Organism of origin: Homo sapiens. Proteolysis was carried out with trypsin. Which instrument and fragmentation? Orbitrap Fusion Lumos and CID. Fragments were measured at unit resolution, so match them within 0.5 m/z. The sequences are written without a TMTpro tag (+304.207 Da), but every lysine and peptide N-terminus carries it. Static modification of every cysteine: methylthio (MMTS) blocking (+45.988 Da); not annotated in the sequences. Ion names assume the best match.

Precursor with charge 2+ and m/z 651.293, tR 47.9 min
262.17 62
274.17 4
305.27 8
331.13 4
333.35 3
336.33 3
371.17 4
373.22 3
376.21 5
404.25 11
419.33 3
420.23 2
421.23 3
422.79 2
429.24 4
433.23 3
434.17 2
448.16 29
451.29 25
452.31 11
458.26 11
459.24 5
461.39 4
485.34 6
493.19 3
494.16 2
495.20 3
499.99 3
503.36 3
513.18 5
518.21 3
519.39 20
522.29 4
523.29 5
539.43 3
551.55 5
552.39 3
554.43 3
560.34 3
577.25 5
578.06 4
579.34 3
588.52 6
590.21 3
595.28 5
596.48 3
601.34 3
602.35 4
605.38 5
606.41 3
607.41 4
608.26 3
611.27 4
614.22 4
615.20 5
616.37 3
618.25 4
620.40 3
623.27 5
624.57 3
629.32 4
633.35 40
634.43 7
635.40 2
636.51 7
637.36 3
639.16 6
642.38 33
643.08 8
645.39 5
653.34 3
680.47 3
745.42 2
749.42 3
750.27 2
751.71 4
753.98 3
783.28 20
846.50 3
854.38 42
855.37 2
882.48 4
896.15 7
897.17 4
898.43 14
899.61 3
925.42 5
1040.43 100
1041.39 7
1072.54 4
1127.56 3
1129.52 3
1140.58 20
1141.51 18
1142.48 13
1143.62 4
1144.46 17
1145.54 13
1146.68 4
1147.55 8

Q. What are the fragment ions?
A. y_2 (262.17); y_4 (448.16); y_7 (783.28); y_8 (898.43); b_1 (404.25); b_2 (519.39); b_5 (854.38); b_6 (925.42); b_7 (1040.43); b_8 (1127.56); a_1 (376.21); prec-H2O^2 (642.38); b_5 13C (855.37); y_8 13C (899.61); b_7 13C (1041.39)

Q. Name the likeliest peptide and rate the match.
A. VDCADADSR
P(correct): 99%